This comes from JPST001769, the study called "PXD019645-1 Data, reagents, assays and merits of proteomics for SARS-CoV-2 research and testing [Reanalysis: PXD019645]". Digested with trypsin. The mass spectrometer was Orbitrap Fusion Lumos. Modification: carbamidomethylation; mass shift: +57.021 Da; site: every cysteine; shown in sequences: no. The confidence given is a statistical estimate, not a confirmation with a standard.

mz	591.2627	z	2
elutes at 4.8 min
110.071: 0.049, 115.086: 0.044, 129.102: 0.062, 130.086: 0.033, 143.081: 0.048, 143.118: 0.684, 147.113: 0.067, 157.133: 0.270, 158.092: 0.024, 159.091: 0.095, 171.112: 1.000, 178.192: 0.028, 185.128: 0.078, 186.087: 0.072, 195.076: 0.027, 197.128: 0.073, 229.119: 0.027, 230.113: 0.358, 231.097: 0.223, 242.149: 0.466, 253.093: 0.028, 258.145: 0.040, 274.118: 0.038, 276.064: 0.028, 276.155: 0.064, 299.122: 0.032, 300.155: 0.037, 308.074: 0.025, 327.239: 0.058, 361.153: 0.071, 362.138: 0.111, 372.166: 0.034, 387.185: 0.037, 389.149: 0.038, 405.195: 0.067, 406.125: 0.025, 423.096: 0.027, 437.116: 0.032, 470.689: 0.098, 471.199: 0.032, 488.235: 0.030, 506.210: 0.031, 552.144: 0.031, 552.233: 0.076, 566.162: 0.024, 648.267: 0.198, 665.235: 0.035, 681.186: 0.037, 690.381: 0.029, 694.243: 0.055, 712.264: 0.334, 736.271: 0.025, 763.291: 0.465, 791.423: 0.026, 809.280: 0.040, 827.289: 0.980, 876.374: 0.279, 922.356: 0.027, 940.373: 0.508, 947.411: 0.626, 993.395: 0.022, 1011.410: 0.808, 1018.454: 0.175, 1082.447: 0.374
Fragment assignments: y_1 +K 147.113, y_2 +E 276.155, y_3 +E 405.195, y_4 +M[Oxidation] 552.233, y_5 +C 712.264, y_6 +D 827.289, y_7 +L 940.373, y_7(2+) 470.689, y_8 +A 1011.410, y_8(2+) 506.210, y_9 +A 1082.447, b_2 +VA 171.112, b_3 +A 242.149, y_1-18 129.102, y_1-17 130.086, y_2-18 258.145, y_3-18 387.185, y_4-64 488.235, y_5-64 648.267, y_6-64 763.291, y_6-18 809.280, y_7-64 876.374, y_7-18 922.356, y_8-64 947.411, y_8-18 993.395, y_9-64 1018.454, a_2 143.118, internal AA-28 115.086, internal AA 143.081, internal AL-28 157.133, internal AL 185.128, internal LD 229.119, internal DC 276.064, internal ALD 300.155, internal CM[Oxidation] 308.074, internal LDC 389.149, internal M[Oxidation]EE 406.125, internal DCM[Oxidation] 423.096, internal CM[Oxidation]E 437.116, internal DCM[Oxidation]E 552.144, internal CM[Oxidation]EE 566.162
Top candidate: VAALDCM[Oxidation]EEK (99%)
Modifications: oxidation on M7
Formula: C47H80N12O19S2
Precursor mass error: +0.4 ppm
Bonds covered: 9 of 9
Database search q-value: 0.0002
Neutral mass: 1180.511 Da
Order not shown by the fragments: none